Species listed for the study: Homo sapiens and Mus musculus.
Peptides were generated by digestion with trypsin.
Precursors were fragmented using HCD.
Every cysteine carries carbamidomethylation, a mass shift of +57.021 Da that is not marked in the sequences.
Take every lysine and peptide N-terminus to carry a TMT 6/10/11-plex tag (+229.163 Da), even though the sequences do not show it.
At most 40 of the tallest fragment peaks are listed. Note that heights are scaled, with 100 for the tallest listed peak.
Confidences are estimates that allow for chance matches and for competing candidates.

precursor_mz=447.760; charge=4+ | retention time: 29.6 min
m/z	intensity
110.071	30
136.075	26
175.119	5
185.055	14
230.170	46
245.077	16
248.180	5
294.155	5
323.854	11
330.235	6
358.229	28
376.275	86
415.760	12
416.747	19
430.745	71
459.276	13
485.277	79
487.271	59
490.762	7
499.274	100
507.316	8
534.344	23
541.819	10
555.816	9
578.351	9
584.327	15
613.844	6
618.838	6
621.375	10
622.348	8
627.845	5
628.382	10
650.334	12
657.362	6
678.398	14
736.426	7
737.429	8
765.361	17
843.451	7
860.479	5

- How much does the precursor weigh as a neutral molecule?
  It comes to 1787.011 Da, via (m/z − 1.00728) × 4.

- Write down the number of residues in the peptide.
  12 residues long.

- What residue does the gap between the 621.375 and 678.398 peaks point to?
  Difference 57.023, in line with glycine (G) (residue mass 57.021).

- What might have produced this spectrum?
  * FTRPEHLGSSAK (0.99)

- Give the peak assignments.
  110.071 immonium H | 230.170 whole tag | 376.275 y(1) | 430.745 b(5) 2+ | 490.762 b(6)-NH3 2+ | 499.274 b(6) 2+ | 534.344 y(3) | 555.816 b(7) 2+ | 584.327 b(8) 2+ | 618.838 b(9)-H2O 2+ | 621.375 y(4) | 627.845 b(9) 2+ | 678.398 y(5) | 843.451 b(5)-NH3 | 860.479 b(5)

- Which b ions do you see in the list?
  b5, b6, b7, b8 and b9.

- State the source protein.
  Ubiquitin carboxyl-terminal hydrolase 51 (USP51, Q70EK9, Homo sapiens), residues 556 to 567 (not unique: other genes encoding it, 4).